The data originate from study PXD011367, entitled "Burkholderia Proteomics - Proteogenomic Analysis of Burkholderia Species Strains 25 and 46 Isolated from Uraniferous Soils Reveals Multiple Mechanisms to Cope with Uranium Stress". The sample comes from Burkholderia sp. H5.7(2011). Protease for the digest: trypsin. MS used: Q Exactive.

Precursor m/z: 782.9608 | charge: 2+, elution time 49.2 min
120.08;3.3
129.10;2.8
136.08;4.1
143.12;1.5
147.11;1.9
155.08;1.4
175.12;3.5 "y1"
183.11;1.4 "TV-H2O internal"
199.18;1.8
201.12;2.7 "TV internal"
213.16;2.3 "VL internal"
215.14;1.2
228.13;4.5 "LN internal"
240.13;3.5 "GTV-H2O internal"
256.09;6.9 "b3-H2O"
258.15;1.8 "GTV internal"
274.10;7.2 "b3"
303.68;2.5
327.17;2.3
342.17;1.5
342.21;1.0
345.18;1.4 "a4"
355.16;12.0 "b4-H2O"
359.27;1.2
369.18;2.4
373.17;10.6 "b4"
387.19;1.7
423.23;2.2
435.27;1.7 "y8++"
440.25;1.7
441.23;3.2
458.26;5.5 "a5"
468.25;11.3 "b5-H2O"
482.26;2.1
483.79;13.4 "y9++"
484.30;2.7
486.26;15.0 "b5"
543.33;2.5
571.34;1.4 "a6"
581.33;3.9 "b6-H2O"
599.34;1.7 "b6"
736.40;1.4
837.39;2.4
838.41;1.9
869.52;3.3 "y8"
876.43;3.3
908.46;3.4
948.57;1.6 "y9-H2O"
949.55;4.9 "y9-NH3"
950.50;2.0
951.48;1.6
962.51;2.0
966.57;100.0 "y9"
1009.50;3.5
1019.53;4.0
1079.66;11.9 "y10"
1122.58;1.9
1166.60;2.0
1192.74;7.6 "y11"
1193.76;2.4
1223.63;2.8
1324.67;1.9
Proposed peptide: DGTVLIPPSVIALNR (highly likely)
Mods: none; Molecular formula: C70H121N19O21; Calculated monoisotopic mass: 1563.8984 Da; Backbone bonds with an ion: 6 of 14; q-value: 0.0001; Source protein: LPS-assembly lipoprotein LptE (lptE, A0ABD6PX31); Location: 106-120; Measured neutral mass: 1563.907 Da